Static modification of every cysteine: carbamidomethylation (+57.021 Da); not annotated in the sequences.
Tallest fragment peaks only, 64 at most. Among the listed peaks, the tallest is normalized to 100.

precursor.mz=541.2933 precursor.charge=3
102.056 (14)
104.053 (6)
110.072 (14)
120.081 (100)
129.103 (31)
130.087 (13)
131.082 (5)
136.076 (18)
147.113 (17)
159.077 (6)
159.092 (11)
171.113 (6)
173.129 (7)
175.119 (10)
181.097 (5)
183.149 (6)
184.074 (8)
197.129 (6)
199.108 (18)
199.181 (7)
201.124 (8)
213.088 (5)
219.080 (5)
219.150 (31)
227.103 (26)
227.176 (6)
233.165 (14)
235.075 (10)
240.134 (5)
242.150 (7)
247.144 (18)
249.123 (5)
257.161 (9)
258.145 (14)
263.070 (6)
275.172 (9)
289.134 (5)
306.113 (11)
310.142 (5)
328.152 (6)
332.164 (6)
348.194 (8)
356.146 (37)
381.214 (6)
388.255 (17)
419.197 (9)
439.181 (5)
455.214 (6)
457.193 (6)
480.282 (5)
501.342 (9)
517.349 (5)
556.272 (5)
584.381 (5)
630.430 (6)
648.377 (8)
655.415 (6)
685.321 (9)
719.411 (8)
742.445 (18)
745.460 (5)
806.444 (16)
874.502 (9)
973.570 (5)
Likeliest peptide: VFTPEEISAM[+15.9949]ILQK
Estimated confidence: 90%
Modifications: oxidation on M10
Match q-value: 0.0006
From protein: Heat shock 70 kDa protein (hsps-1, Q01233)
Position in protein: 111-124
Stretches of unproven order: V1-F2, P4-I7
Matched peaks: 147.113 = y1, 275.172 = y2, 388.255 = y3, 501.342 = y4, 648.377 = y5, 719.411 = y6, 806.444 = y7, 247.144 = b2, 348.194 = b3, 129.103 = y1-H2O, 130.087 = y1-NH3, 257.161 = y2-H2O, 258.145 = y2-NH3, 584.381 = y5-CH4SO, 655.415 = y6-CH4SO, 742.445 = y7-CH4SO, 556.272 = b5-H2O, 685.321 = b6-H2O, 219.150 = a2, 306.113 = int. SAM[+15.9949], 310.142 = int. TPE-H2O, 328.152 = int. TPE, 332.164 = int. AM[+15.9949]I, 356.146 = int. PEE, 419.197 = int. ISAM[+15.9949], 457.193 = int. TPEE, 102.056 = immonium E, 104.053 = immonium M, 120.081 = immonium F

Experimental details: Sample source (organism): Neurospora crassa. Recorded for this sample: strain: FGSC 2489; genotype: wild type; medium: Vogel's salts, pre-grown on 2% sucrose; treatment: D-galacturonic acid + L-rhamnose; dose: 1 mM each; time: 2 minute. The sample was digested using trypsin. For these measurements the instrument was Q Exactive.